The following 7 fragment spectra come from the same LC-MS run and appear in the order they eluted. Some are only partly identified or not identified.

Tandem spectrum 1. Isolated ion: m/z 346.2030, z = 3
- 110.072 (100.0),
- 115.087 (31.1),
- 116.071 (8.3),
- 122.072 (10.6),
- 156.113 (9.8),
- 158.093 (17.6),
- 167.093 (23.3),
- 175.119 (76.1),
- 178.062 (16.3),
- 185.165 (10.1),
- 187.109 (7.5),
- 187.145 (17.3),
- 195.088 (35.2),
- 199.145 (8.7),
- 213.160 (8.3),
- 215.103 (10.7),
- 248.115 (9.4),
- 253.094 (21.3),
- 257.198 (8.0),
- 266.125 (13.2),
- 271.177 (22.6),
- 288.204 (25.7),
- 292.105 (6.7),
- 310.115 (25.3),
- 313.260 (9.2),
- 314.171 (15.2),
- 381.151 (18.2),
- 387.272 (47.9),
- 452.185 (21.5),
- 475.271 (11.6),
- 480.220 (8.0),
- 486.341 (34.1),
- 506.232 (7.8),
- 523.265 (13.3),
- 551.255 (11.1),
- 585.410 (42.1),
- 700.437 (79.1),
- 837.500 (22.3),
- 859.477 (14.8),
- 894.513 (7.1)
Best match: AAGHDVVVLR
Estimated confidence: high, 99%
Alternatives: none
Peaks accounted for: 175.119: y1, 288.204: y2, 387.272: y3, 486.341: y4, 585.410: y5, 700.437: y6, 837.500: y7, 894.513: y8, 452.185: b5, 551.255: b6, 158.093: y1-17, 271.177: y2-17, 115.087: a2, 523.265: a6, 167.093: internal-GH-28, 185.165: internal-VL-28, 187.109: internal-DV-28, 195.088: internal-GH, 199.145: internal-VV, 213.160: internal-VL, 215.103: internal-DV, 253.094: internal-HD, 266.125: internal-AGH, 310.115: internal-GHD, 314.171: internal-DVV, 381.151: internal-AGHD, 110.072: imm H

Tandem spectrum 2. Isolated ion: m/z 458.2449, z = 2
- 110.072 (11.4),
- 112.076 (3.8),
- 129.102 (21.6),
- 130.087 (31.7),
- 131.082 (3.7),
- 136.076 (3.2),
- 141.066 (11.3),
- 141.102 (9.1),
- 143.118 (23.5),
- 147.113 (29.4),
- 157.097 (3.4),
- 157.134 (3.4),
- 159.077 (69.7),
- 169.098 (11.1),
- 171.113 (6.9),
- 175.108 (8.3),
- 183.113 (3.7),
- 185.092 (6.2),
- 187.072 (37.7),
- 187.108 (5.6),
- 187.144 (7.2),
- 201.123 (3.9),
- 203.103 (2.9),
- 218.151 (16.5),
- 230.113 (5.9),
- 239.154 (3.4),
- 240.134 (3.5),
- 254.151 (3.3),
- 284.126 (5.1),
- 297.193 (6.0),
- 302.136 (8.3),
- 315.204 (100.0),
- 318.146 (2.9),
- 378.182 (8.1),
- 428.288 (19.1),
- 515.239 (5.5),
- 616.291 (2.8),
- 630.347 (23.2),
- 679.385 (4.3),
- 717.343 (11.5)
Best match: DAVSDIPAK
Estimated confidence: high, 99%
Alternatives: none
Peaks accounted for: 147.113: y1, 218.151: y2, 315.204: y3, 428.288: y4, 630.347: y6, 187.072: b2, 129.102: y1-18, 130.087: y1-17, 201.123: y2-17, 297.193: y3-18, 159.077: a2, 141.102: internal-PA-28, 143.118: internal-AV-28, 169.098: internal-PA, 171.113: internal-AV, 187.108: internal-VS, 284.126: internal-VSD-18, 302.136: internal-VSD

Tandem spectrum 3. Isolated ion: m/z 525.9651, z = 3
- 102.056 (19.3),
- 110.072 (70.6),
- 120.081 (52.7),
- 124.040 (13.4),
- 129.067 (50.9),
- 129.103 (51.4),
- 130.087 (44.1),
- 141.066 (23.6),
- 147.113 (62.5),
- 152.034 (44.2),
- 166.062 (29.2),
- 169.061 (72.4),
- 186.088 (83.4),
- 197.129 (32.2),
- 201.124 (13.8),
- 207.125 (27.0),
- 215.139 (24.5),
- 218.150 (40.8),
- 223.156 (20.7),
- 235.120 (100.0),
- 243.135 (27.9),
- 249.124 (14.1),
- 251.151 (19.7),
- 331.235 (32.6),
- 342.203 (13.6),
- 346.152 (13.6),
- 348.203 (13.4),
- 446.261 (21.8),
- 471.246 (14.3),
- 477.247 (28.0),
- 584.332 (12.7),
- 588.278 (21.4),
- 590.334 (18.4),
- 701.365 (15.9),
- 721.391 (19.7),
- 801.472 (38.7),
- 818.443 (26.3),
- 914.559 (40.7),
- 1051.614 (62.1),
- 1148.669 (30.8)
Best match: GQIEPHIEIIDLAK
Estimated confidence: high, 99%
Alternatives: none
Peaks accounted for: 147.113: y1, 218.150: y2, 331.235: y3, 446.261: y4, 801.472: y7, 914.559: y8, 1051.614: y9, 1148.669: y10, 186.088: b2, 129.103: y1-18, 130.087: y1-17, 201.124: y2-17, 169.061: b2-17, 207.125: internal-PH-28, 215.139: internal-IE-28, 223.156: internal-HI-28, 235.120: internal-PH, 243.135: internal-IE, 251.151: internal-HI, 342.203: internal-IID, 348.203: internal-PHI, 471.246: internal-EIID, 477.247: internal-IEPH, 590.334: internal-PHIEI, 102.056: imm E, 110.072: imm H

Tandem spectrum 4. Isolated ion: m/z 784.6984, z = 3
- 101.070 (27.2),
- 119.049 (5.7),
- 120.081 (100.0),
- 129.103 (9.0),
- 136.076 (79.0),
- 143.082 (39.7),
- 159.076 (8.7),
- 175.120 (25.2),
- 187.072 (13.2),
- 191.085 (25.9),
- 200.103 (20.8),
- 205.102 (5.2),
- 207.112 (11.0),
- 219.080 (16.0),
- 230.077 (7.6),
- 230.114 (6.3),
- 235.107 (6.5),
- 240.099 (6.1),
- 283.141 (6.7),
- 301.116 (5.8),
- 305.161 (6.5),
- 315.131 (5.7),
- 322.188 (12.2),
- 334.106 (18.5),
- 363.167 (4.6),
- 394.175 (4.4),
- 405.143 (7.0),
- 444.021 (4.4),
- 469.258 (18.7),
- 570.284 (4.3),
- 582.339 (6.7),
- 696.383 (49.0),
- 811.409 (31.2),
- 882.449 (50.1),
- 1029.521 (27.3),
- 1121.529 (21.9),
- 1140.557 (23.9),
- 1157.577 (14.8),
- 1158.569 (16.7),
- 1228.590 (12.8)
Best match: SMDAQQATQYAQFADNIFFR
Estimated confidence: high, 99%
Alternatives: none
Peaks accounted for: 175.120: y1, 322.188: y2, 469.258: y3, 582.339: y4, 696.383: y5, 811.409: y6, 882.449: y7, 1029.521: y8, 1157.577: y9, 219.080: b2, 334.106: b3, 405.143: b4, 305.161: y2-17, 1140.557: y9-17, 570.284: y9-18^2, 191.085: a2, 159.076: internal-DA-28, 187.072: internal-DA, 200.103: internal-AQ, 207.112: internal-YA-28, 230.077: internal-DN, 230.114: internal-TQ, 235.107: internal-YA, 301.116: internal-ADN, 315.131: internal-DAQ, 363.167: internal-QYA, 101.070: imm Q, 120.081: imm F, 136.076: imm Y

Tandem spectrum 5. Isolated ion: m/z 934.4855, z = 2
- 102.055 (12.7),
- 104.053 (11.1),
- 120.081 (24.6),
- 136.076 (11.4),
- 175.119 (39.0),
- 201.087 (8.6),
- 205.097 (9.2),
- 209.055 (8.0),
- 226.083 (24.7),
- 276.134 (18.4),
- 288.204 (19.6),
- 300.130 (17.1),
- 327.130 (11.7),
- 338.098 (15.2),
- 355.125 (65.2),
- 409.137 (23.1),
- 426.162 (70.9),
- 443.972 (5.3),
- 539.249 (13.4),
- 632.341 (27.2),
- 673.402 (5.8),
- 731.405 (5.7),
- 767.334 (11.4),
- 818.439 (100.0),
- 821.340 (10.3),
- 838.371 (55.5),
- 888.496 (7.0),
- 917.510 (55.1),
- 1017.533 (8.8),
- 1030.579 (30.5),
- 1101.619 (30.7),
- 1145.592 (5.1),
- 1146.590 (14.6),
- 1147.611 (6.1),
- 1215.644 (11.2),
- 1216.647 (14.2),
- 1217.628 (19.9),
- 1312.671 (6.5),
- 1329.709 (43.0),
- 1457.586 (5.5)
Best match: (pyro)-QNEALNNALVSVTNELR
Estimated confidence: high, 99%
Alternatives: none
Peaks accounted for: 175.119: y1, 288.204: y2, 632.341: y5, 731.405: y6, 818.439: y7, 917.510: y8, 1101.619: y10, 1329.709: y12, 226.083: b2, 355.125: b3, 426.162: b4, 539.249: b5, 767.334: b7, 838.371: b8, 209.055: b2-17, 338.098: b3-17, 409.137: b4-17, 821.340: b8-17, 327.130: a3, 201.087: internal-EA, 300.130: internal-NNA, 102.055: imm E

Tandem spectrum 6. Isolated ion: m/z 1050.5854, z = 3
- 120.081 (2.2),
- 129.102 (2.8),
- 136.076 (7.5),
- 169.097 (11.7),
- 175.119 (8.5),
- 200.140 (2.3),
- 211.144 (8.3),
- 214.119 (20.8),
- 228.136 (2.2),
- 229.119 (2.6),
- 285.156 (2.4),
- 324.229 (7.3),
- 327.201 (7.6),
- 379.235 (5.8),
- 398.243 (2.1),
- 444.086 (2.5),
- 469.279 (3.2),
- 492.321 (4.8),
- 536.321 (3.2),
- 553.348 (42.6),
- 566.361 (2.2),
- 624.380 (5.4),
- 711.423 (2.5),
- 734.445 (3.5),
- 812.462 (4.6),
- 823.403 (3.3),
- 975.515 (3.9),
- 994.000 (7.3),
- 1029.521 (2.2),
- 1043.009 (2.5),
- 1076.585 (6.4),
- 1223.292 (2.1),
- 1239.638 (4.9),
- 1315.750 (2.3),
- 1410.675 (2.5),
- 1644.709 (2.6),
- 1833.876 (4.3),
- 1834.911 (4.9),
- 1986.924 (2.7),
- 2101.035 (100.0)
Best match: VNIIAAPAPLLLEPAVEAQYTYTSAPPAIR
Estimated confidence: fairly high, 90%
Alternatives: none
Peaks accounted for: 175.119: y1, 553.348: y5, 624.380: y6, 711.423: y7, 812.462: y8, 975.515: y9, 1076.585: y10, 1239.638: y11, 1834.911: y17, 214.119: b2, 327.201: b3, 536.321: y5-17, 324.229: internal-PLL, 379.235: internal-PAPL, 492.321: internal-PAPLL, 136.076: imm Y

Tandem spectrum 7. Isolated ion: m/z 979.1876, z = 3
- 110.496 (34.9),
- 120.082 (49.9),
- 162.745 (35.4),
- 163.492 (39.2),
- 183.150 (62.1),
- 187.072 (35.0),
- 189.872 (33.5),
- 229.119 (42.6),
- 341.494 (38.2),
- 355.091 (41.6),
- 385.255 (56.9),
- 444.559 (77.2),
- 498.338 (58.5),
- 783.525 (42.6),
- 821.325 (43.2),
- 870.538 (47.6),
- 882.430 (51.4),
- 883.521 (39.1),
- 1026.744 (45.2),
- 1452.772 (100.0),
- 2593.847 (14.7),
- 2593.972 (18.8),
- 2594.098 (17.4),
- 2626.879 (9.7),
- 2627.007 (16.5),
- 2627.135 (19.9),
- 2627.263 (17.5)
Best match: DAVLTEAAELLDIEPDPLC(cam)SVSVLPLR
Estimated confidence: low, 60%
Alternatives: none
Peaks accounted for: 385.255: y3, 498.338: y4, 870.538: y8, 1452.772: y13, 187.072: b2

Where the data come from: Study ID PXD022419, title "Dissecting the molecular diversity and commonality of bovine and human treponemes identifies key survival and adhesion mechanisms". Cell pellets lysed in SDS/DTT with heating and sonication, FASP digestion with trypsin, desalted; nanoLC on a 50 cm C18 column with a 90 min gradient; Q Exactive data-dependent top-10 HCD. Sample details: material: cell pellet. Enzyme: trypsin. Mass spectrometer used: Q Exactive.